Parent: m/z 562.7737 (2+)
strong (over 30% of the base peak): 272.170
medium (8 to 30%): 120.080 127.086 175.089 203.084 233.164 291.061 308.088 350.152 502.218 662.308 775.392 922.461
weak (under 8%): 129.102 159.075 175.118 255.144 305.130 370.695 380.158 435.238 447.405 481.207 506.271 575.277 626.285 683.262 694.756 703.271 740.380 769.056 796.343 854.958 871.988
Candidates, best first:
- AMFLSTSDPR 0.99
Modified residues: none | Precursor mass error: -0.3 ppm | Explained intensity: 63% | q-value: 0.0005 | From protein: Hydrolase, alpha/beta fold family protein (MSMEG_3287, A0QXG0) | Organism: Mycolicibacterium smegmatis | Order taken from the database: A1-M2, T6-D8
Annotated peaks: 272.170 y2, 662.308 y6, 203.084 b2, 350.152 b3, 120.080 imm F, 175.089 a2, 775.392 y7, 922.461 y8, 575.277 y5, 175.118 y1, 255.144 y2-NH3

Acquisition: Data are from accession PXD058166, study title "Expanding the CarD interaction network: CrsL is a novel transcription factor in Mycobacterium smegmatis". The sample is from Mycolicibacterium smegmatis. The sample: material: cells; genotype: CarD-FLAG; treatment: anhydrotetracycline induction; dose: 1 ng/mL anhydrotetracycline; time: stationary phase (24 h); medium: Middlebrook 7H9 with 0.2% glycerol and 0.05% Tween 80; extract: anti-FLAG immunoprecipitation eluate. The digestion used trypsin. Fragmentation was carried out by HCD, with Orbitrap Fusion Lumos as the instrument.